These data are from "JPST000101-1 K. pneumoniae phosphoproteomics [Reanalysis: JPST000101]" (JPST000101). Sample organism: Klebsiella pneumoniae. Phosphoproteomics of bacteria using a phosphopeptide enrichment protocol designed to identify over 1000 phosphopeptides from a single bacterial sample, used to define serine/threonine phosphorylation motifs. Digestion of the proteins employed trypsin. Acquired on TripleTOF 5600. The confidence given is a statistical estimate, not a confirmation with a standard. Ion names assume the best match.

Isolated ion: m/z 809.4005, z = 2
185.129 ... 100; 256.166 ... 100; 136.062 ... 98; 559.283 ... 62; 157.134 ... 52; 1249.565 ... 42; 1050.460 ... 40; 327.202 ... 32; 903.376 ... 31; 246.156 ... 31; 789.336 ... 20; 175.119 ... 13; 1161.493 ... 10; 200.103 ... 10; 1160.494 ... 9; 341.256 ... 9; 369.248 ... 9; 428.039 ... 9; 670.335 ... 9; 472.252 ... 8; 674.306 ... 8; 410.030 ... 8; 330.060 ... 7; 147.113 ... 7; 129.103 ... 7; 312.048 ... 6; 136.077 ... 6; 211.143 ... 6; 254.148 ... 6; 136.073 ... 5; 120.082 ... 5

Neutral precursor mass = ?
1616.786 Da, found by subtracting 1.00728 from the m/z and multiplying the difference by 2.

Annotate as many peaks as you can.
175.119,y1
246.156,y2
472.252,y4
559.283,y5
674.306,y6
789.336,y7
903.376,y8
1050.460,y9
185.129,b2
256.166,b3
369.248,b4
1160.494,y10-H2O
1161.493,y10-NH3
157.134,a2
341.256,a4
200.103,internal-AQ
120.082,imm. F

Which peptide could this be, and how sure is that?
AIAIAQFNDDSPEAR [firm]

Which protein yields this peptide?
Protein SopA (sopA, D4HR52), residues 23 to 37; it is shared, with other genes numbering 11.

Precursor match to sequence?
The mass error is +4.3 ppm, as the calculated m/z is 809.3970.

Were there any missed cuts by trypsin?
No missed cleavages.

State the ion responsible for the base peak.
At m/z 185.129: b2, corresponding to the first 2 residues (AI), charge 1+.